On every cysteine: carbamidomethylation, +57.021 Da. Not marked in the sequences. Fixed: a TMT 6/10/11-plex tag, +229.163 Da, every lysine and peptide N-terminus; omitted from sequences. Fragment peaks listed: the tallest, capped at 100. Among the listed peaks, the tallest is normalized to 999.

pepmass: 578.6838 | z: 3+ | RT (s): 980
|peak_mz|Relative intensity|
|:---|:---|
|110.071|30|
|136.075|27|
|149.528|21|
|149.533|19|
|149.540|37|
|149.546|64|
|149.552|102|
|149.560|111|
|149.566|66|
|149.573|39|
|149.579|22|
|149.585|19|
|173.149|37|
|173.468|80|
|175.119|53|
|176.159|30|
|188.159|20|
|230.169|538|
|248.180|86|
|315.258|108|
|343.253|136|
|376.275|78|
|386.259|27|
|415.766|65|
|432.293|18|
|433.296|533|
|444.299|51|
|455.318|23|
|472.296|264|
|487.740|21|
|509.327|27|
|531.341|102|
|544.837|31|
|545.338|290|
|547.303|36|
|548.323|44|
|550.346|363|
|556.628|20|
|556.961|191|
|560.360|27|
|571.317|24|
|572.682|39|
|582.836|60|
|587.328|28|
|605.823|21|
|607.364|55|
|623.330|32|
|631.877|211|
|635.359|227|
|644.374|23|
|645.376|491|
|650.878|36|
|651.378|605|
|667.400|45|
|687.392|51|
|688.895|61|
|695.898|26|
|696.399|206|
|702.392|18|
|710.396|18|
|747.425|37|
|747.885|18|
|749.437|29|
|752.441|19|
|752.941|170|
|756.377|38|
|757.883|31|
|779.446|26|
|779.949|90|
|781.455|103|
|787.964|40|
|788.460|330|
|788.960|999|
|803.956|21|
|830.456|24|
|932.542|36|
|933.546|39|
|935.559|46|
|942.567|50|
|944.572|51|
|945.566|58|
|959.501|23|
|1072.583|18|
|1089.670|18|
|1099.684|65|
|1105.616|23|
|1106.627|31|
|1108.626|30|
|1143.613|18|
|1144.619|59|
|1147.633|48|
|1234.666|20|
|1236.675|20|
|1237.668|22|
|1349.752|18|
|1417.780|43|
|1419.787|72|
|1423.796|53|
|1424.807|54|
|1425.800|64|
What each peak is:
y1 376.275
y2 433.296
y3 548.323
y4 645.376
y6 1099.684
y6^2+ 550.346
y7^2+ 631.877
y8^2+ 696.399
b1 343.253
b2 472.296
b3 635.359
b5 1089.670
b5^2+ 545.338
b7^2+ 651.378
y8-H2O^2+ 687.392
a1 315.258
a2 444.299
a3 607.364
p-H2O^3+ 572.682
int PK 455.318
int PKPD 667.400
int EYPK 747.425
immonium Y 136.075
whole tag 230.169
Ranked matches:
- IEYPKPDGK [0.99]
Mods: only the fixed ones; Calculated mass: 1733.0332 Da; Error: -2.1 ppm; From protein: Electron transfer flavoprotein-ubiquinone oxidoreductase (CTHT_0042730, G0SAL7); Protein positions: 530-538; Neutral mass: 1733.030 Da; Residues the ladder does not order: P4-K5

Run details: The sample is from Thermochaetoides thermophila. Sample details: strain: CGMCC 3.17990; material: mycelium; medium: CCM medium; time: 3 days growth; temperature: 30, 50 and 55 °C mixed in one TMT set; fraction: 6. Protease for the digest: trypsin. Tandem mass spectra were obtained on Q Exactive Plus by means of HCD fragmentation.